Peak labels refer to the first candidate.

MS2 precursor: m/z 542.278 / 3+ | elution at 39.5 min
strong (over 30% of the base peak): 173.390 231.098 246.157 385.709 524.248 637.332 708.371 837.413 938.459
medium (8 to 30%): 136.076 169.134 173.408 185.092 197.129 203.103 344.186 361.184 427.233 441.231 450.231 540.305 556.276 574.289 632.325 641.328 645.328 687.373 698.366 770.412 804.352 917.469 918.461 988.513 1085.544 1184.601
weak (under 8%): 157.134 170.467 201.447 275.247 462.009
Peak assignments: y4 at 524.248; y6 at 708.371; y5 at 637.332; y2 at 246.157; b2 at 231.098; y7 at 837.413; y8 at 938.459; int(PVFTE) at 574.289; y3 at 361.184; b6 at 687.373; y11-H2O++ at 632.325; b5 at 540.305; a2 at 203.103; b9 at 988.513; int(PV) at 197.129; b8 at 917.469; b3 at 344.186; int(PVFTEA) at 645.328; int(PV-CO) at 169.134; y11++ at 641.328; b7-H2O at 770.412; y10 at 1184.601; b4 at 441.231; immonium Y at 136.076
Match: TEIPVFTEALYDAR (99%)
Mods: none
Elemental formula: C74H113N17O24
Protein: Heavy metal-binding domain-containing protein (FEAC_28580, A0A0D8FQK1)
Residues: 196-209
Protein's organism: Ferrimicrobium acidiphilum
Residues whose order the peaks leave open: T1-E2, A13-R14

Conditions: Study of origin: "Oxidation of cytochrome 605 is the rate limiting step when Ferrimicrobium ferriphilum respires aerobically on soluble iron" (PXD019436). Sample: Ferrimicrobium acidiphilum DSM 19497. Recorded for this sample: run type: fraction series; strain: DSM 19497; material: cells; fraction: basic reverse phase fraction 09. For digestion, trypsin was used. Which instrument and fragmentation? Orbitrap Fusion and HCD.